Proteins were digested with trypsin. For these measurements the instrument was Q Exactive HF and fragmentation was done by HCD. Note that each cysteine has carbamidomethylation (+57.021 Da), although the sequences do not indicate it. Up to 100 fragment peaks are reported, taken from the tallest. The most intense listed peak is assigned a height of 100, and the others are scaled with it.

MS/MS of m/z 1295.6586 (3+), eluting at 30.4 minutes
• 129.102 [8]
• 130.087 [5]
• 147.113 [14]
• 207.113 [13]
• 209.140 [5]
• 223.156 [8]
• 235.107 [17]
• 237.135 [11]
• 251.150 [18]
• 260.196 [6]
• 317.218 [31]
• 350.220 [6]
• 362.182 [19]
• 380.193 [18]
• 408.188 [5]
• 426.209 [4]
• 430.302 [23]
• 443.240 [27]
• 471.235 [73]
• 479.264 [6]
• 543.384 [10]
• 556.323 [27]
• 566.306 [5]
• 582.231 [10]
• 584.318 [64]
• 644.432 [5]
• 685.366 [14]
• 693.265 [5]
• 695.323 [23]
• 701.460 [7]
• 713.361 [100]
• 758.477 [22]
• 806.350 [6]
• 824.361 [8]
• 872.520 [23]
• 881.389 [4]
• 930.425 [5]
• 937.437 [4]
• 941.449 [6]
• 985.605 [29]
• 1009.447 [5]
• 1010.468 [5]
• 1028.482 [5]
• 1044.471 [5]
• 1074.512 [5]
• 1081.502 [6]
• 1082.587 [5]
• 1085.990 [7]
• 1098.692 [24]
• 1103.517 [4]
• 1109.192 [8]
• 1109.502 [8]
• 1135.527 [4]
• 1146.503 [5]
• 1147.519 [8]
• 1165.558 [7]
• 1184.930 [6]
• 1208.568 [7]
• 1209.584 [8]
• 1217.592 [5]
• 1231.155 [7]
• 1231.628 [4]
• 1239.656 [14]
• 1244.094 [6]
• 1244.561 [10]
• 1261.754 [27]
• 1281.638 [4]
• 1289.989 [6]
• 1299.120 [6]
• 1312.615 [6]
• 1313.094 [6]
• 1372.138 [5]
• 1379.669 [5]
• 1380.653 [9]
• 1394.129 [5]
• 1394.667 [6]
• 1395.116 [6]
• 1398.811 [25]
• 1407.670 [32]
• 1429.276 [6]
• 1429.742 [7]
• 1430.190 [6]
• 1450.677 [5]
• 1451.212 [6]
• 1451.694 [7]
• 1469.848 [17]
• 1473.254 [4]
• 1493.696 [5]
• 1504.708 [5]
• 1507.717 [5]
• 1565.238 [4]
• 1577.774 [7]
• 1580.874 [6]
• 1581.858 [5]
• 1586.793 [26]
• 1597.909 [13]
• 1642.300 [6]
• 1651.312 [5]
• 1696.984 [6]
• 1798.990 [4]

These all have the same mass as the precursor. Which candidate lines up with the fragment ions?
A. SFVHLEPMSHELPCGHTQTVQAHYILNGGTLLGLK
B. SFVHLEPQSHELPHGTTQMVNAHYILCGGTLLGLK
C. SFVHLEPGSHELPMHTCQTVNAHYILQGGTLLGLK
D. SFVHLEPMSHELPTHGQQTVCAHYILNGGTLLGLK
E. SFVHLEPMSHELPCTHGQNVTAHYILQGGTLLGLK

It is A, SFVHLEPMSHELPCGHTQTVQAHYILNGGTLLGLK. Matched b and y ions per candidate: 35 for A, 14 for B, 17 for C, 31 for D and 21 for E.

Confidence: secure
Assignments:
mz,ion
147.113,y1
260.196,y2
317.218,y3
430.302,y4
543.384,y5
644.432,y6
701.460,y7
758.477,y8
872.520,y9
985.605,y10
1098.692,y11
1261.754,y12
1398.811,y13
1469.848,y14
1597.909,y15
1696.984,y16
1082.587,y20²⁺
1239.656,y23²⁺
1586.793,y29²⁺
1651.312,y30²⁺
235.107,b2
471.235,b4
584.318,b5
713.361,b6
941.449,b8
1028.482,b9
1165.558,b10
1407.670,b12
1504.708,b13
1044.471,b18²⁺
1208.568,b21²⁺
1244.094,b22²⁺
1312.615,b23²⁺
1394.129,b24²⁺
1450.677,b25²⁺
129.102,y1-H2O
130.087,y1-NH3
1580.874,y15-NH3
1231.155,y23-NH3²⁺
1577.774,y29-H2O²⁺
1642.300,y30-H2O²⁺
566.306,b5-H2O
1010.468,b9-H2O
1147.519,b10-H2O
695.323,b12-H2O²⁺
1085.990,b19-H2O²⁺
1135.527,b20-H2O²⁺
207.113,a2
443.240,a4
556.323,a5
685.366,a6
1379.669,a12
1289.989,prec-NH3³⁺
209.140,int VH-CO
223.156,int HL-CO
237.135,int VH
251.150,int HL
350.220,int VHL
362.182,int HLE-H2O
380.193,int HLE
479.264,int VHLE
582.231,int PMSHE